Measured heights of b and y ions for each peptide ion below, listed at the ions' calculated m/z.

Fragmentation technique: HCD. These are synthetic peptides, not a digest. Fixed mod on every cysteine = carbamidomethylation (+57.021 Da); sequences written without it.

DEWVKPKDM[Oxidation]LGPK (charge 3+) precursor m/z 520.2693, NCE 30
147.113 48 y1
244.166 42 y2
245.077 367 b2
281.157 6 y5++
301.187 39 y3
338.670 6 y6++
402.718 15 y7++
414.271 24 y4
431.156 148 b3
442.237 12 b7++
451.244 304 y8++
499.751 11 b8++
515.292 470 y9++
530.225 32 b4
561.307 38 y5
564.826 422 y10++
573.268 9 b9++
657.866 999 y11++
676.333 52 y6
706.848 10 b12++
722.387 38 y12++
804.428 17 y7
883.467 18 b7
901.481 294 y8
1029.576 36 y9

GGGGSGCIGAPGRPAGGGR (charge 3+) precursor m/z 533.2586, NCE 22
115.050 24 b2
172.072 35 b3
229.093 85 b4
316.125 114 b5
364.202 11 y8++
373.147 20 b6
412.728 532 y9++
448.246 129 y10++
476.757 999 y11++
542.751 65 b13++
613.315 300 y13++
641.825 757 y14++
646.261 90 b8
685.341 392 y15++
703.283 18 b9
713.852 104 y16++
742.363 110 y17++
774.320 76 b10

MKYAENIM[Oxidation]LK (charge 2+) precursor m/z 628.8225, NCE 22
147.113 61 y1
260.143 519 b2
260.197 41 y2
407.232 71 y3
423.206 182 b3
494.243 67 b4
499.255 22 y8++
520.316 20 y4
563.302 195 y9++
623.286 97 b5
634.359 132 y5
763.402 138 y6
834.439 325 y7
997.502 999 y8
1110.532 57 b9
1125.597 44 y9

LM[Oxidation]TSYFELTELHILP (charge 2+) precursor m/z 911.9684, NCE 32
116.071 205 y1
229.155 175 y2
261.127 999 b2
342.239 11 y3
362.174 321 b3
449.206 112 b4
479.298 153 y4
592.382 35 y5
612.270 45 b5
721.424 15 y6
741.353 176 b12++
759.338 22 b6
797.895 35 b13++
822.472 61 y7
854.437 13 b14++
888.381 30 b7
935.556 30 y8
1001.465 15 b8
1064.599 45 y9
1102.513 28 b9
1211.667 67 y10
1231.555 31 b10
1344.639 34 b11
1374.730 39 y11
1461.762 37 y12
1481.698 24 b12
1562.810 72 y13
1594.782 22 b13

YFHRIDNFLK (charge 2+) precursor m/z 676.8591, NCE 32
147.113 811 y1
260.197 484 y2
311.139 85 b2
407.265 107 y3
416.709 65 b6++
448.198 120 b3
473.730 863 b7++
521.308 309 y4
521.793 313 y8++
547.264 999 b8++
595.327 175 y9++
603.806 241 b9++
604.299 251 b4
636.335 108 y5
717.383 67 b5
749.419 80 y6
832.410 609 b6
905.520 141 y7
946.453 685 b7
1042.579 211 y8
1093.521 823 b8
1206.605 533 b9